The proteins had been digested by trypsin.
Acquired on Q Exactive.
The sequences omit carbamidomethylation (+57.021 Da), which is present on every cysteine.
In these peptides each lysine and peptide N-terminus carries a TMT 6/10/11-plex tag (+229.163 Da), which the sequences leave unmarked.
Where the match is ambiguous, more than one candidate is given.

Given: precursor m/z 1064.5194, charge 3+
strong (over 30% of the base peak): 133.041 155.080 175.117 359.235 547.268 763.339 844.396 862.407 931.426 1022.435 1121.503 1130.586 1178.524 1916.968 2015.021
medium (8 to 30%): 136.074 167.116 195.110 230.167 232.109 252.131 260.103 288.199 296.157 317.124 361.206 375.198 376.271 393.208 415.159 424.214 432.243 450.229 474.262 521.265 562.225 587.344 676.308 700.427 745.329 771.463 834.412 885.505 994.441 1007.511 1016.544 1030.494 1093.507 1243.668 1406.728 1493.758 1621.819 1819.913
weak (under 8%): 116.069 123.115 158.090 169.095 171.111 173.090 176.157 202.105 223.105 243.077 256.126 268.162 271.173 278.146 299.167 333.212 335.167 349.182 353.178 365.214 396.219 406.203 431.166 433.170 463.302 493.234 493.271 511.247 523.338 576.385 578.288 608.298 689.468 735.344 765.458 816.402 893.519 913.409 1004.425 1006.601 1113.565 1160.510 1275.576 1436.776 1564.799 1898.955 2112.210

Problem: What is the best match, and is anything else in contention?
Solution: MADESVCVGPPPTGASYLNMNAILDAIR
P(correct): 0.99
Other candidates: n/a

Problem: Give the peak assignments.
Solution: y1 +R (175.117), y2 +I (288.199), y3 +A (359.235), y4 +D (474.262), y5 +L (587.344), y6 +I (700.427), y7 +A (771.463), y8 +N (885.505), y9 +M (1016.544), y10 +N (1130.586), y11 +L (1243.668), y12 +Y (1406.728), y13 +S (1493.758), y14 +A (1564.799), y15 +G (1621.819), y17 +PT (1819.913), y18 +P (1916.968), y19 2+ +P (1007.511), b1 +M (361.206), b2 +A (432.243), b3 +D (547.268), b4 +E (676.308), b5 +S (763.339), b6 +V (862.407), b7 +C (1022.435), b8 +V (1121.503), b9 +G (1178.524), b10 +P (1275.576), y1-NH3 (158.090), y2-NH3 (271.173), y10-NH3 (1113.565), y18-H2O (1898.955), b5-H2O (745.329), b6-H2O (844.396), b7-H2O (1004.425), b9-H2O (1160.510), a1 (333.212), a5 (735.344), a6 (834.412), a7 (994.441), a8 (1093.507), int. GP (155.080), int. PP-CO (167.116), int. PP (195.110), int. VC-CO (232.109), int. GPP (252.131), int. PTG (256.126), int. VC (260.103), int. PPT-H2O (278.146), int. PPT (296.157), int. NAI (299.167), int. CVG (317.124), int. GPPP (349.182), int. PPTG (353.178), int. PPPT (393.208), int. PPTGA (424.214), int. NMNA (431.166), int. PPPTG (450.229), int. PPTGAS (511.247), int. PPPTGA (521.265), imm. C(cam) (133.041), imm. Y (136.074), intact tag (230.167)

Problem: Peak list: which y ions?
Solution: y1, y2, y3, y4, y5, y6, y7, y8, y9, y10, y11, y12, y13, y14, y15, y17, y18 and y19.